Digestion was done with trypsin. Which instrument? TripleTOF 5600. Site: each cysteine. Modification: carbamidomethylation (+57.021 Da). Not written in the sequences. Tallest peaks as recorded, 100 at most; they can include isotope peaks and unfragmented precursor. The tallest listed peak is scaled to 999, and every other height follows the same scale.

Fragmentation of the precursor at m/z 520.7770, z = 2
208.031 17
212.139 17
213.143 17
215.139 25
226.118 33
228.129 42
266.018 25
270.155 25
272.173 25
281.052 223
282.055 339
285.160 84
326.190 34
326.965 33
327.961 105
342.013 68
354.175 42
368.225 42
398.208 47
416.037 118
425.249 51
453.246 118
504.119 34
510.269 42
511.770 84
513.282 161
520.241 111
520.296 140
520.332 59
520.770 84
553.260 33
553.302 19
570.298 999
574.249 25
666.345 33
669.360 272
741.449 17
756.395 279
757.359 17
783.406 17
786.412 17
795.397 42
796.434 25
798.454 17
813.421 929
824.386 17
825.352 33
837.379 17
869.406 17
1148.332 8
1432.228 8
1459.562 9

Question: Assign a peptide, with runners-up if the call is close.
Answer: GGIGSVGPSGPR (very high, 99%)

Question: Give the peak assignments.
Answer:
272.173  y2
285.160  b4
354.175  b5-H2O
398.208  y4-H2O
453.246  b6-H2O
510.269  b7-H2O
511.770  prec-H2O²⁺
513.282  y5
570.298  y6
669.360  y7
756.395  y8
795.397  y9-H2O
813.421  y9

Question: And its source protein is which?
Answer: Tetratricopeptide repeat, ankyrin repeat and coiled-coil containing 2b (A0A8C7W553), residues 679 to 690 (other genes whose proteins hold it: 2).